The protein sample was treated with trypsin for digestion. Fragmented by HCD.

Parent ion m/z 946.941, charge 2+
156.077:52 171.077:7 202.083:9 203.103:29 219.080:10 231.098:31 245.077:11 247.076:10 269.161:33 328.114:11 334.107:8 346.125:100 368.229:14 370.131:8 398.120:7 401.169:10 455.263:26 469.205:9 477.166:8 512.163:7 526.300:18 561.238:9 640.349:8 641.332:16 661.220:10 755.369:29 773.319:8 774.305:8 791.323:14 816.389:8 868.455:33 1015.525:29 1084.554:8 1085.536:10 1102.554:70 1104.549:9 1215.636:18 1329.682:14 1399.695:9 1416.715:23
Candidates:
* TEDMSNLSFLNDASVLH: 99%
Calculated mass: 1891.8622 Da
Matched intensity: 89%
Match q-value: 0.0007
Precursor neutral mass: 1891.867 Da
Stretches of unproven order: T1-E2
Peak assignments:
346.125 b3
1102.554 y10
156.077 y1
868.455 y8
269.161 y2
231.098 b2
203.103 a2
755.369 y7
1015.525 y9
455.263 y4
1416.715 y13
526.300 y5
1215.636 y11
641.332 y6
791.323 b7
368.229 y3
1329.682 y12
328.114 b3-H2O
245.077 internal-ED
1085.536 y10-NH3
219.080 internal-MS
247.076 internal-DM
661.220 b6-NH3
1399.695 y13-NH3
202.083 internal-SN
477.166 b4
774.305 b7-NH3
1084.554 y10-H2O
334.107 internal-DMS
773.319 b7-H2O